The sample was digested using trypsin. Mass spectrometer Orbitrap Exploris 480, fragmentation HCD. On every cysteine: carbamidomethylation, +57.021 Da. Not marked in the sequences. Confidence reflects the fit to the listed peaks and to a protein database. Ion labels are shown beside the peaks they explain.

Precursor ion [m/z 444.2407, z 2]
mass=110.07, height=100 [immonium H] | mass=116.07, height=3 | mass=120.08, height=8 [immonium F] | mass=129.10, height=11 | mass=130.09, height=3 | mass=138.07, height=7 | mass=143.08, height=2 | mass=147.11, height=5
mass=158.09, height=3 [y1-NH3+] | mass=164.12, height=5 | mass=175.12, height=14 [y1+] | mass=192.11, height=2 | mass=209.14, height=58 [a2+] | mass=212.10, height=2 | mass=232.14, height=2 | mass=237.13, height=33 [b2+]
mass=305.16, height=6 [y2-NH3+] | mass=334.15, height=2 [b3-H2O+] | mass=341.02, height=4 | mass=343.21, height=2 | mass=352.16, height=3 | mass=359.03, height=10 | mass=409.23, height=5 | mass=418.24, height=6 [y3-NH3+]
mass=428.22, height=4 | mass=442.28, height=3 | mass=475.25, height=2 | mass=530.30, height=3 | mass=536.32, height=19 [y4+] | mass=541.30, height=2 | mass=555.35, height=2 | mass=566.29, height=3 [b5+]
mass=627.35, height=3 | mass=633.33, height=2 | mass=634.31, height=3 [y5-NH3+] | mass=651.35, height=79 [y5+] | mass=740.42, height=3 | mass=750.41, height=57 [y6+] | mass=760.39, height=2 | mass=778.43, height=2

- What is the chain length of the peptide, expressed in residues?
  Peptide length = 7 residues.

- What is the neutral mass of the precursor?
  With 1.00728 as the proton mass, (m/z − 1.00728) × 2 = 886.467 Da.

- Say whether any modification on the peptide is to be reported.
  No.

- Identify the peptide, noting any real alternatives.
  HVDTIFR (firm)

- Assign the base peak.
  The m/z 110.07 peak is immonium H, meaning the immonium ion of histidine.

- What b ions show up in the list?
  b2 and b5.

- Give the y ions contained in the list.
  y1, y4, y5 and y6.

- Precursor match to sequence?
  Calculated m/z: 444.2403; error: +0.8 ppm.